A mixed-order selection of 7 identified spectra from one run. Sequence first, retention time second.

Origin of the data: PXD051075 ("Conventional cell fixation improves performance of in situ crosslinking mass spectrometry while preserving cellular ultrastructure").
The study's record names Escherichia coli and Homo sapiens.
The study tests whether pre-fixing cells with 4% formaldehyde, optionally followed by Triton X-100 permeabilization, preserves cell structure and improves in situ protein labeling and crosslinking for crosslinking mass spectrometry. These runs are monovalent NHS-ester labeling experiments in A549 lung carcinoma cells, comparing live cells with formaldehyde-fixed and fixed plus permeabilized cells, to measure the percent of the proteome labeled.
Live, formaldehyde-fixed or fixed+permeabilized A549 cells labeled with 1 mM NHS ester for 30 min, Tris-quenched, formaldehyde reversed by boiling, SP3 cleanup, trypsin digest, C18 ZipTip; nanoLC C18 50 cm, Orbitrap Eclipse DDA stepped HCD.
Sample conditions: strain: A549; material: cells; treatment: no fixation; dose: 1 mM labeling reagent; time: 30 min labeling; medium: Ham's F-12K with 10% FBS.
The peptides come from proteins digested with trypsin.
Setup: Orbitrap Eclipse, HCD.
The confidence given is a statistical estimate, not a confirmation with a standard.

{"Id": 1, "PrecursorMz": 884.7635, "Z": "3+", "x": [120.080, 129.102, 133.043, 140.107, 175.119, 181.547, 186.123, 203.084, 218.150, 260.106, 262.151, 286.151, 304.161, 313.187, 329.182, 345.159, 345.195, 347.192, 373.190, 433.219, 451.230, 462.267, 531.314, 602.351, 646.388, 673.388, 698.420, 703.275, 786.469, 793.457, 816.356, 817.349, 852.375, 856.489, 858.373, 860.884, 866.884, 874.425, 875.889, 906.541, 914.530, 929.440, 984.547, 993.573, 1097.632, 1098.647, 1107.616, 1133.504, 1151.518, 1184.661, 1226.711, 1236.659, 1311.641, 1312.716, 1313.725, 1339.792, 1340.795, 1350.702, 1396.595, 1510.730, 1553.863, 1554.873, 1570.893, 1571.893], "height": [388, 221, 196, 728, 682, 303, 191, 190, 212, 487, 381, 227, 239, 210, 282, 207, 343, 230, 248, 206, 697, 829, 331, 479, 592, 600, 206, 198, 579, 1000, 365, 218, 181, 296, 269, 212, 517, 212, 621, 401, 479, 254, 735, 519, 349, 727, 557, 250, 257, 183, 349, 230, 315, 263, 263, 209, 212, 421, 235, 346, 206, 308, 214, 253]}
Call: GQC(cam)DLELINVC(cam)NENSLFK(prop)SLSR
Match confidence: very likely, 90%
Peak labels:
  175.12 y1
  262.15 y2
  462.27 y4
  646.39 y5
  793.46 y6
  906.54 y7
  993.57 y8
  1107.62 y9
  1236.66 y10
  1350.70 y11
  1510.73 y12
  703.28 b6
  816.36 b7
  929.44 b8
  120.08 F immonium
  133.04 C(cam) immonium
Eluted at 175.7 min

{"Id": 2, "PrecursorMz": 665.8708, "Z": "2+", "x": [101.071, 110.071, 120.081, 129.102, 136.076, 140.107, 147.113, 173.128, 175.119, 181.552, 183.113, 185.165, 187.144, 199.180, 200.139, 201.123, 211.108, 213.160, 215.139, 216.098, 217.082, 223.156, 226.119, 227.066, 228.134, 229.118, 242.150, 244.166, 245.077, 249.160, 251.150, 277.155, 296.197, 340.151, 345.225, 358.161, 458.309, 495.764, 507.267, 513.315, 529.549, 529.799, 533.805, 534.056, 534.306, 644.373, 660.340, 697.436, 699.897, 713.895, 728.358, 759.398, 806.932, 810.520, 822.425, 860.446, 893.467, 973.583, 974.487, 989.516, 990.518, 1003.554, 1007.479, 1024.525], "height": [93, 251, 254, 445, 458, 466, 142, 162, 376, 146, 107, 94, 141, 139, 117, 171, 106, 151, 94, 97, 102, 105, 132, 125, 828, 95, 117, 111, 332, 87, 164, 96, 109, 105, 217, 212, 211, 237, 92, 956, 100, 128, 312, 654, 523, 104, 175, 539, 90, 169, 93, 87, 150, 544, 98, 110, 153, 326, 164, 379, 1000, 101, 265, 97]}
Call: EDLYLK(prop)PIQR
Match confidence: very likely, 90%
Peak labels:
  175.12 y1
  513.32 y4
  697.44 y5
  810.52 y6
  973.58 y7
  245.08 b2
  358.16 b3
  227.07 b2-H2O
  340.15 b3-H2O
  217.08 a2
  101.07 Q immonium
  136.08 Y immonium
Eluted at 104.9 min

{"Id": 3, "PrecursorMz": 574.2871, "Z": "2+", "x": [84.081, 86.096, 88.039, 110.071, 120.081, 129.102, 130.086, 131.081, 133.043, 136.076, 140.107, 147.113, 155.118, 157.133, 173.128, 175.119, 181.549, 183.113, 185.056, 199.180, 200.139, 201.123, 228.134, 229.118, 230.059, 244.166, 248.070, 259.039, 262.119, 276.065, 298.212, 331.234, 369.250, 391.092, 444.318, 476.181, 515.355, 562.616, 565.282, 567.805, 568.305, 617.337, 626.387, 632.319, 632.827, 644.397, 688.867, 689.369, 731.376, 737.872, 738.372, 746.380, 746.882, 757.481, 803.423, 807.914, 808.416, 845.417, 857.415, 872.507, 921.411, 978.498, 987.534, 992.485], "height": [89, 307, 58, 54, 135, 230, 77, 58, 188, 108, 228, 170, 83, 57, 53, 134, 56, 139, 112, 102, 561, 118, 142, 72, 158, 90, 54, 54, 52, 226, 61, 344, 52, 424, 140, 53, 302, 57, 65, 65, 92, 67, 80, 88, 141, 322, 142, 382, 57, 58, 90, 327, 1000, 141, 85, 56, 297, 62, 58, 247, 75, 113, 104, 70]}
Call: C(cam)DDLEALK(prop)K
Match confidence: very likely, 90%
Peak labels:
  147.11 y1
  331.23 y2
  444.32 y3
  515.36 y4
  644.40 y5
  757.48 y6
  872.51 y7
  987.53 y8
  276.07 b2
  391.09 b3
  129.10 y1-H2O
  130.09 y1-NH3
  626.39 y5-H2O
  133.04 a1
  248.07 a2
  565.28 precursor-H2O^2+
  369.25 int ALK(prop)
  84.08 K-NH3 immonium
  86.10 L/I immonium
  88.04 D immonium
Eluted at 78.5 min

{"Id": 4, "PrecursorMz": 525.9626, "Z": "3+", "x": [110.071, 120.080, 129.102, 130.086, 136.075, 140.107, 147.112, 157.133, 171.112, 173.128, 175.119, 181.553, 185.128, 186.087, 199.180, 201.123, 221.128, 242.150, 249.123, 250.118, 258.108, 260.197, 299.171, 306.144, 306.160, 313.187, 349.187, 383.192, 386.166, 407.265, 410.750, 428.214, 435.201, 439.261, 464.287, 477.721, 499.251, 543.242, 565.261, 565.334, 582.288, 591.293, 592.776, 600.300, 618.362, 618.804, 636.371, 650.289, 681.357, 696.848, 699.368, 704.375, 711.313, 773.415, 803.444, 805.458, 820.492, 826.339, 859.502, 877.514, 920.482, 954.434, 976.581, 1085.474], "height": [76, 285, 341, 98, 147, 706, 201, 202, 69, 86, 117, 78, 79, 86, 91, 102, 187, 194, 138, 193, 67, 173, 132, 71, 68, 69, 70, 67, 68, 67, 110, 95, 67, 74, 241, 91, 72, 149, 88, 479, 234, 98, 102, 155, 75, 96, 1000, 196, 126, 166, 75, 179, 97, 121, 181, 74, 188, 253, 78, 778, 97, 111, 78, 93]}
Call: LGQEATVGK(prop)ATGFLK
Match confidence: very likely, 90%
Peak labels:
  147.11 y1
  260.20 y2
  407.27 y3
  464.29 y4
  565.33 y5
  636.37 y6
  820.49 y7
  410.75 y7^2+
  877.51 y8
  439.26 y8^2+
  976.58 y9
  171.11 b2
  299.17 b3
  428.21 b4
  499.25 b5
  600.30 b6
  699.37 b7
  129.10 y1-H2O
  130.09 y1-NH3
  618.36 y6-H2O
  859.50 y8-H2O
  582.29 b6-H2O
  681.36 b7-H2O
  173.13 int TV-CO
  186.09 int GQ
  201.12 int TV
  242.15 int GK(prop)
  258.11 int QE
  306.14 int TGF
  313.19 int GK(prop)A
  386.17 int GQEA
  120.08 F immonium
Eluted at 110.7 min

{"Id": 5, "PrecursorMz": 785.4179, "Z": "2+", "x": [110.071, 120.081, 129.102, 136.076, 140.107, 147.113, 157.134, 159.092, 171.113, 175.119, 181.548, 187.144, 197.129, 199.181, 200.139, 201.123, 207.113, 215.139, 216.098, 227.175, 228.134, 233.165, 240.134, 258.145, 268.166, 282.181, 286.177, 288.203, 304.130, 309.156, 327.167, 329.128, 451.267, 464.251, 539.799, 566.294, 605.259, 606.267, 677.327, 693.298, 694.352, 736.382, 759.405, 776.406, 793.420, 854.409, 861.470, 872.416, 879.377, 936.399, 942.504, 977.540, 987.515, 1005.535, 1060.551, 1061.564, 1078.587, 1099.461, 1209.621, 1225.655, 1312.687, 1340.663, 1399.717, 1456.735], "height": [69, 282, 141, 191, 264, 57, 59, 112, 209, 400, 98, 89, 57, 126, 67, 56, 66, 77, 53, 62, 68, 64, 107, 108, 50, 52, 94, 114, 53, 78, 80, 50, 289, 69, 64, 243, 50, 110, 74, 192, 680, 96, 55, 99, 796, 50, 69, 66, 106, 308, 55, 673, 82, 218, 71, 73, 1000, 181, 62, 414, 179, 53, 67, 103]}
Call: LGSSFTK(prop)VQDYLR
Match confidence: very likely, 90%
Peak labels:
  175.12 y1
  288.20 y2
  451.27 y3
  566.29 y4
  694.35 y5
  793.42 y6
  977.54 y7
  1078.59 y8
  539.80 y8^2+
  1225.66 y9
  1312.69 y10
  1399.72 y11
  1456.74 y12
  171.11 b2
  258.15 b3
  677.33 y5-NH3
  1061.56 y8-NH3
  240.13 b3-H2O
  327.17 b4-H2O
  759.41 b7-H2O
  987.52 b9-NH3
  776.41 precursor-H2O^2+
  200.14 int VQ-CO
  228.13 int VQ
  268.17 int TK(prop)-H2O
  286.18 int TK(prop)
  120.08 F immonium
  136.08 Y immonium
Eluted at 129.8 min

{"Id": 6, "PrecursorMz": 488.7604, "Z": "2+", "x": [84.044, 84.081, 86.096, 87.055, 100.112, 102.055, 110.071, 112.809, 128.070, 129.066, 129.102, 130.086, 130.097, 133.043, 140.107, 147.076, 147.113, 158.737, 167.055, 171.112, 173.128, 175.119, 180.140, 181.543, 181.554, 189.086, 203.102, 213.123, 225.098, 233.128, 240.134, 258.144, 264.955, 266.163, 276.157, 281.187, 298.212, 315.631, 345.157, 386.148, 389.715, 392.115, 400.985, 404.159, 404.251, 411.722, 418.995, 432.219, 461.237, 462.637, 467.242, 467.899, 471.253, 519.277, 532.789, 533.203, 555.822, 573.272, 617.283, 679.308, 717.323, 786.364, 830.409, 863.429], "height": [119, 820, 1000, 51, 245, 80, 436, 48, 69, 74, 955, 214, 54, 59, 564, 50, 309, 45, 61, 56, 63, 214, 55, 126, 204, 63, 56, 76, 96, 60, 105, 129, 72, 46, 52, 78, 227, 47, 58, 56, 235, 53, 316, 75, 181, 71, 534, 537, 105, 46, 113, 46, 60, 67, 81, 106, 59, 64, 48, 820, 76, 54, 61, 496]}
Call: IK(prop)C(cam)DKEK
Match confidence: very likely, 90%
Peak labels:
  147.11 y1
  276.16 y2
  404.25 y3
  519.28 y4
  679.31 y5
  863.43 y6
  432.22 y6^2+
  298.21 b2
  573.27 b4
  830.41 b6
  129.10 y1-H2O
  130.09 y1-NH3
  258.14 y2-H2O
  281.19 b2-NH3
  404.16 int C(cam)DK
  533.20 int C(cam)DKE
  84.04 E-H2O immonium
  84.08 K-NH3 immonium
  86.10 L/I immonium
  102.06 E immonium
  133.04 C(cam) immonium
Eluted at 6.2 min

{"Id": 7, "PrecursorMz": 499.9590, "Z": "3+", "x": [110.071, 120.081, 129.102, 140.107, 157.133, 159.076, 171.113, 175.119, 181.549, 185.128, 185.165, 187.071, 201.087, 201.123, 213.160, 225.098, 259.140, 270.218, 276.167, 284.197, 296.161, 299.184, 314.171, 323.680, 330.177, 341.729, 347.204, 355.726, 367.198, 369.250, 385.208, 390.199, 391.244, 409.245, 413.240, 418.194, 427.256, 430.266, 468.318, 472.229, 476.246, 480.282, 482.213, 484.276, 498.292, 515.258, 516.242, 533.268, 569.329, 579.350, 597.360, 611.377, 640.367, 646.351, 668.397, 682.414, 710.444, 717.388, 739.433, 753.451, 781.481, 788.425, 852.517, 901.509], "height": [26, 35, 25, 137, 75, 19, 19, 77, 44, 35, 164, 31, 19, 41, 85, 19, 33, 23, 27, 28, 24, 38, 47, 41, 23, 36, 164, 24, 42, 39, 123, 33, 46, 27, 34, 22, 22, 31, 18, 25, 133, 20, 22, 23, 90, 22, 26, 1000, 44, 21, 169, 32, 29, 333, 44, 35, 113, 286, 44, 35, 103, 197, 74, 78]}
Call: VLAEK(prop)LAAIGEATR
Match confidence: very likely, 90%
Peak labels:
  175.12 y1
  276.17 y2
  347.20 y3
  476.25 y4
  533.27 y5
  646.35 y6
  323.68 y6^2+
  717.39 y7
  788.43 y8
  901.51 y9
  213.16 b2
  284.20 b3
  413.24 b4
  597.36 b5
  299.18 b5^2+
  710.44 b6
  355.73 b6^2+
  781.48 b7
  391.24 b7^2+
  852.52 b8
  259.14 y2-NH3
  330.18 y3-NH3
  515.26 y5-H2O
  516.24 y5-NH3
  579.35 b5-H2O
  185.17 a2
  157.13 int LA-CO
  159.08 int GE-CO
  171.11 int IG
  185.13 int LA
  187.07 int GE
  201.09 int AE
  296.16 int EK(prop)-H2O
  314.17 int EK(prop)
  367.20 int AEK(prop)-H2O
  369.25 int K(prop)LA
  385.21 int AEK(prop)
  409.25 int EK(prop)L-H2O
  427.26 int EK(prop)L
  498.29 int LAEK(prop)
Eluted at 138.0 min